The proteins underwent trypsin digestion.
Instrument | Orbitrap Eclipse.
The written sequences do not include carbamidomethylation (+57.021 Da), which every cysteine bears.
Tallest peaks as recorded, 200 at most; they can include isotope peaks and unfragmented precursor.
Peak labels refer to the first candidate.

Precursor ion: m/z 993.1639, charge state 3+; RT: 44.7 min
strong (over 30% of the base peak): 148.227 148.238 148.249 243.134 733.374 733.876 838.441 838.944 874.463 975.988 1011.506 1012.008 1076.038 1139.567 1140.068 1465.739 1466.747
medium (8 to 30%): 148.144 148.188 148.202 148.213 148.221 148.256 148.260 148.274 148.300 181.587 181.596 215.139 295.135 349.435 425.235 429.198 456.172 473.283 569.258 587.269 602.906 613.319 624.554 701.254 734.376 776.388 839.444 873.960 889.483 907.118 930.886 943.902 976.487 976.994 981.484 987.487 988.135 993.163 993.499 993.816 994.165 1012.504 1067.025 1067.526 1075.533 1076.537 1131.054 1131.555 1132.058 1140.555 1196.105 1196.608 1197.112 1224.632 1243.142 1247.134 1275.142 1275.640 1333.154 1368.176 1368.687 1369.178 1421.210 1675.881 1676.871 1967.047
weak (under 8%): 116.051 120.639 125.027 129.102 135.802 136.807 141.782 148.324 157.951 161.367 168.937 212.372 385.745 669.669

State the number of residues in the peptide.
29 residues long.

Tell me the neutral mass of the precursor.
Computed: 2976.470 Da. Method: (m/z − 1.00728) × 3.

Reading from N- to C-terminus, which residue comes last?
Arginine [R].

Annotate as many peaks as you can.
y4 = 473.283; y7 = 776.388; y11 = 1224.632; y14 = 1465.739; y14^2 = 733.374; y16 = 1675.881; y16^2 = 838.441; y17^2 = 873.960; y19^2 = 975.988; y20^2 = 1011.506; y21^2 = 1075.533; y22^2 = 1139.567; y23^2 = 1196.105; y25^2 = 1275.142; y27^2 = 1368.176; b2 = 243.134; b4 = 429.198; b6 = 587.269; y21-17^2 = 1067.025; y22-17^2 = 1131.054; y25-64^2 = 1243.142; b6-18 = 569.258; a2 = 215.139; parent-17^3 = 987.487; parent^3 = 993.163; y14^2 isotope = 733.876; y14^2 2nd isotope = 734.376; y16^2 isotope = 838.944; y16^2 2nd isotope = 839.444; y17^2 isotope = 874.463; y19^2 isotope = 976.487; y19^2 2nd isotope = 976.994; parent^3 isotope = 993.499; y20^2 isotope = 1012.008; y20^2 2nd isotope = 1012.504; y21-17^2 isotope = 1067.526; y21^2 isotope = 1076.038; y21^2 2nd isotope = 1076.537; y22-17^2 isotope = 1131.555; y22-17^2 2nd isotope = 1132.058; y22^2 isotope = 1140.068; y23^2 isotope = 1196.608; y23^2 2nd isotope = 1197.112; y25^2 isotope = 1275.640; y27^2 isotope = 1368.687; y27^2 2nd isotope = 1369.178; y14 isotope = 1466.747; y16 isotope = 1676.871

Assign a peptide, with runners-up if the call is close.
IEADGTLQQAGM(ox)APLPGSPTHISTDLQGR (confidence 0.99)